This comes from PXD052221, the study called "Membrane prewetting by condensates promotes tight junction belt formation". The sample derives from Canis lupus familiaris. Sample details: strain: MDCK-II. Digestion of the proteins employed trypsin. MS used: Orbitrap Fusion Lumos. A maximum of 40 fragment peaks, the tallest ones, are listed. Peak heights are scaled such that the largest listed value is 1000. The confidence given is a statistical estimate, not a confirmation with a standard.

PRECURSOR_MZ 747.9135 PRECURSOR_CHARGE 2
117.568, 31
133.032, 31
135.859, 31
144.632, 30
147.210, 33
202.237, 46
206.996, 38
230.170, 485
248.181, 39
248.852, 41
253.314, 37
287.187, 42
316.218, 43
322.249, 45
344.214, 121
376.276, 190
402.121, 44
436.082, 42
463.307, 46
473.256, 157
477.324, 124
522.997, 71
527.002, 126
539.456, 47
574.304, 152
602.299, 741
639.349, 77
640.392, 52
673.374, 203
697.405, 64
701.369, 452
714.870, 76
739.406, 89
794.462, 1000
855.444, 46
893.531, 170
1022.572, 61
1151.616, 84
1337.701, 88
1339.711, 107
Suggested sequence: [+229.1629]-NEEVPGYTK[+229.1629] - very strong
Modified residues: a TMT 6/10/11-plex tag on the N-terminus and a TMT 6/10/11-plex tag on K9 | Formula: C61[13C]8H109N13[15N]2O21 | Precursor mass error: -0.5 ppm | Share of listed intensity explained: 78% | Cleavages seen: 8 of 8 | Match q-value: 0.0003 | Neutral mass: 1493.812 Da | Residues the ladder does not order: none
Assignments:
117.568, 31 = ?
133.032, 31 = ?
135.859, 31 = ?
144.632, 30 = ?
147.210, 33 = ?
202.237, 46 = ?
206.996, 38 = ?
230.170, 485 = tag ion
248.181, 39 = ?
248.852, 41 = ?
253.314, 37 = ?
287.187, 42 = ?
316.218, 43 = a1
322.249, 45 = ?
344.214, 121 = b1
376.276, 190 = y1
402.121, 44 = ?
436.082, 42 = ?
463.307, 46 = ?
473.256, 157 = b2
477.324, 124 = y2
522.997, 71 = ?
527.002, 126 = ?
539.456, 47 = ?
574.304, 152 = a3
602.299, 741 = b3
639.349, 77 = ?
640.392, 52 = y3
673.374, 203 = a4
697.405, 64 = y4
701.369, 452 = b4
714.870, 76 = ?
739.406, 89 = parent-NH3++
794.462, 1000 = y5
855.444, 46 = b6
893.531, 170 = y6
1022.572, 61 = y7
1151.616, 84 = y8
1337.701, 88 = ?
1339.711, 107 = ?